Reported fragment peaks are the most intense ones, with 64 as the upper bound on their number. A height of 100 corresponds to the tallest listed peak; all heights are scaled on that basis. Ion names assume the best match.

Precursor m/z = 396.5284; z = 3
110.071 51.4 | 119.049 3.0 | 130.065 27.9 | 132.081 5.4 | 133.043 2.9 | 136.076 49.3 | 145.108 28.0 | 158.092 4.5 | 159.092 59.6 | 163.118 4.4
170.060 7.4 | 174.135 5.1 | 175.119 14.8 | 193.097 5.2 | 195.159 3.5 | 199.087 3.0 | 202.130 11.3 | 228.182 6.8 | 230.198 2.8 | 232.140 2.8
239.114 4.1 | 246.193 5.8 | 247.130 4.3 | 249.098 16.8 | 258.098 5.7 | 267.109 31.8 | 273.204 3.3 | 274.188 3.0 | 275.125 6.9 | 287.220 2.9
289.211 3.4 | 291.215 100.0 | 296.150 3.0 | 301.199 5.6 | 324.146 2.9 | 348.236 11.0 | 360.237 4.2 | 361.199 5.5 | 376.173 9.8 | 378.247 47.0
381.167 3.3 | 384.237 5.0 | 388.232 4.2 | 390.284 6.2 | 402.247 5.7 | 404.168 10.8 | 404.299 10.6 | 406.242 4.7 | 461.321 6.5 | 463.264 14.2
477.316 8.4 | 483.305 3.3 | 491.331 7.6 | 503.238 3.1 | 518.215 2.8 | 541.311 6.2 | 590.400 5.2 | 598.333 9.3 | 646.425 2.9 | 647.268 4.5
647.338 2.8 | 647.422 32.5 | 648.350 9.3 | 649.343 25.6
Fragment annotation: 291.22 -> y1, 378.25 -> y2, 541.31 -> y3, 598.33 -> y4, 267.11 -> b2, 404.17 -> b3, 647.27 -> b5, 273.20 -> y1-18, 274.19 -> y1-17, 360.24 -> y2-18, 249.10 -> b2-18, 239.11 -> a2, 376.17 -> a3, 247.13 -> internal HH-28, 275.13 -> internal HH, 296.15 -> internal HW-28, 324.15 -> internal HW, 381.17 -> internal HWG, 110.07 -> immonium H, 136.08 -> immonium Y, 159.09 -> immonium W, 145.11 -> whole tag
ID: [+42.0106]-SHHWGYSK[+144.1021] (99%)
Error: -0.6 ppm; Intensity explained: 60%; Cleavages seen: 6 of 7; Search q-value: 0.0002; Precursor neutral mass: 1186.563 Da; Order not shown by the fragments: S1-H2

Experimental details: The origin of the sample is Mus musculus. Recorded for this sample: material: sperm; itraq mix: Cmtm4 knockout and wild type. Enzyme used for proteolysis: trypsin. The spectra were recorded on Q Exactive.